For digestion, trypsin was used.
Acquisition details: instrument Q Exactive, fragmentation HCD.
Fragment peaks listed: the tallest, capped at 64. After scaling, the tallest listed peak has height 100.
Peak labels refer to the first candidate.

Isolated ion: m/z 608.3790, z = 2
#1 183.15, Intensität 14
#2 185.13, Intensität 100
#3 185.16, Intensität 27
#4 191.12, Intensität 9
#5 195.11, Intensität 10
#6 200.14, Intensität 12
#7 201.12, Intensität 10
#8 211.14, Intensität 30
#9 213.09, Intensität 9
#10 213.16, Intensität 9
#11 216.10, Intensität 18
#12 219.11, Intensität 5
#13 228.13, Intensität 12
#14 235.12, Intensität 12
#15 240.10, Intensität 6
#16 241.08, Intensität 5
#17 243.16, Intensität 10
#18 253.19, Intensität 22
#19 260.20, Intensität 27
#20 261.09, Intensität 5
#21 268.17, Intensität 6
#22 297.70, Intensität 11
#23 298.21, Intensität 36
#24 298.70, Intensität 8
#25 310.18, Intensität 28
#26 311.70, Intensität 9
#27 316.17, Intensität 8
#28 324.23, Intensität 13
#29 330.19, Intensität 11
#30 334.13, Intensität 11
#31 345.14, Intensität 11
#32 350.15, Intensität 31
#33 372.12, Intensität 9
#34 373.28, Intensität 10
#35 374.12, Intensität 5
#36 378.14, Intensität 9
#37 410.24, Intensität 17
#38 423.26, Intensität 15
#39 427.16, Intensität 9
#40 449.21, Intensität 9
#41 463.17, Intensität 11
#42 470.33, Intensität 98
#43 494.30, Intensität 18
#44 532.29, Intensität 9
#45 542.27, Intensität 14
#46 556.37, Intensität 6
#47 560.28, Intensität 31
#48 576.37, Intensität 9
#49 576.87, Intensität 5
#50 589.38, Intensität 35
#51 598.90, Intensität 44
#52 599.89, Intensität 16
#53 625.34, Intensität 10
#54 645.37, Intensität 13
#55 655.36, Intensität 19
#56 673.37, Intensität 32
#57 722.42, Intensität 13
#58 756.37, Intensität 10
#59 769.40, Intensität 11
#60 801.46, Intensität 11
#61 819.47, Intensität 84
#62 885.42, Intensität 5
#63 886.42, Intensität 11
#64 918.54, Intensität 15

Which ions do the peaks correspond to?
260.20 y2; 373.28 y3; 470.33 y4; 722.42 y6; 819.47 y7; 410.24 y7++; 918.54 y8; 185.13 b2; 298.21 b3; 801.46 y7-H2O; 324.23 int PLL; 350.15 int PDH; 449.21 int VPDH; 560.28 int PDHPL; 673.37 int PDHPLL

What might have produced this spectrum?
LAIVPDHPLLK [99%]
Probable second peptide in the scan: ISQEMMALYK/2 at m/z 607.30, with 201.12 b2; 310.18 y2; 423.26 y3; 494.30 y4; 625.34 y5; 885.42 y7